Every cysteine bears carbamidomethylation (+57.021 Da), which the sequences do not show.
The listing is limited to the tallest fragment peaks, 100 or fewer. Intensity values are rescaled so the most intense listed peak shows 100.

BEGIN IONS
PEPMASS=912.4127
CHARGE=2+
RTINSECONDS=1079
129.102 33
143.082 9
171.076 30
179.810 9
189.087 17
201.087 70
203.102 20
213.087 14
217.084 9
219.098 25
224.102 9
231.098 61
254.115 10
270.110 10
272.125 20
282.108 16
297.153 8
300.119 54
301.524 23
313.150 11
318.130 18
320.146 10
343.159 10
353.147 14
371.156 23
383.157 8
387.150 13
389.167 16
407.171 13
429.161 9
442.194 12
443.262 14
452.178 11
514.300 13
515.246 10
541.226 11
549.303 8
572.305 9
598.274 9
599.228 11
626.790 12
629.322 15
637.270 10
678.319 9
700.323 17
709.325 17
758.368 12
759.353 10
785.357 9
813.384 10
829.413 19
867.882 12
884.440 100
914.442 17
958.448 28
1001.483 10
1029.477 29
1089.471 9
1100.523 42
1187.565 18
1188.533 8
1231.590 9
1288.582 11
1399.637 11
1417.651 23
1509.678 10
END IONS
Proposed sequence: ADKKADEAEAASTESTEA (confidence 0.99)
Mods: none; Formula: C72H118N20O35; Calculated monoisotopic mass: 1822.8068 Da
Matched peaks: y2-H2O (201.087); y2 (219.098); internal AEA-H2O (254.115); internal AEA (272.125); b3-H2O (297.153); internal STE-H2O (300.119); internal STE (318.130); y3 (320.146); internal AEAA (343.159); internal ADEA (387.150); y4-H2O (389.167); y4 (407.171); b4 (443.262); b5 (514.300); b10++ (515.246); b6 (629.322); y6 (637.270); b14-H2O++ (700.323); b14++ (709.325); b7 (758.368); b8 (829.413); b17++ (867.882); b9 (958.448); b10 (1029.477); b11 (1100.523); b12 (1187.565); b13 (1288.582); b14-H2O (1399.637); b14 (1417.651); y15 (1509.678)

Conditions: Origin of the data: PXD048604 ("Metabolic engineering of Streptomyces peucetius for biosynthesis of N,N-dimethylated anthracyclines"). The origin of the sample is Streptomyces peucetius subsp. caesius. Protein digestion was performed with trypsin. Instrument = Q Exactive HF; fragmentation = HCD.